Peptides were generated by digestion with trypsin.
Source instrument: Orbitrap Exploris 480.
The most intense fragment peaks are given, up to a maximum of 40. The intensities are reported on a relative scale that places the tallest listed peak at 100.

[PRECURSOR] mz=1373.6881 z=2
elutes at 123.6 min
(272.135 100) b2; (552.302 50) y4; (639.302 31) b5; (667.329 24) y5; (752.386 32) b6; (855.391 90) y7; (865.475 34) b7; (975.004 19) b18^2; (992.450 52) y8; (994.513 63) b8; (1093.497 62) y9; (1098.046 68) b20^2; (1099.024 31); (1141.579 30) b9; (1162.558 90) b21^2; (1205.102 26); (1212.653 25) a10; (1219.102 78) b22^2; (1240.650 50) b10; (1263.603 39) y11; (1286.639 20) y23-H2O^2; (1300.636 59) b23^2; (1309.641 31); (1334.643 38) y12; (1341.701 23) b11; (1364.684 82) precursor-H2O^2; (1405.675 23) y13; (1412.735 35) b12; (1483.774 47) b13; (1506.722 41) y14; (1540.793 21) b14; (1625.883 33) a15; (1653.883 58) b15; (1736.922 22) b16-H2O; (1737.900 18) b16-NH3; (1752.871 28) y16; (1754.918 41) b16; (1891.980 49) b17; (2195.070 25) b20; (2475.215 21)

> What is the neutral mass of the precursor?
2745.362 Da = 2 × (m/z − 1.00728).

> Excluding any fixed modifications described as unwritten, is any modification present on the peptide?
The answer is no.

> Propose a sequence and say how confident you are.
RDHMVLLEFVTAAGITHGMDELYK
How sure: 99%

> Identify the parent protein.
Green fluorescent protein (GFP, P42212, Aequorea victoria), residues 215 to 238.

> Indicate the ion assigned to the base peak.
Assignment for m/z 272.135: b2, i.e. the first 2 residues (RD), charge 1+.

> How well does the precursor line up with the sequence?
Calc. m/z 1373.6882, error -0.1 ppm.

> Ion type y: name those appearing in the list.
y4, y5, y7, y8, y9, y11, y12, y13, y14 and y16.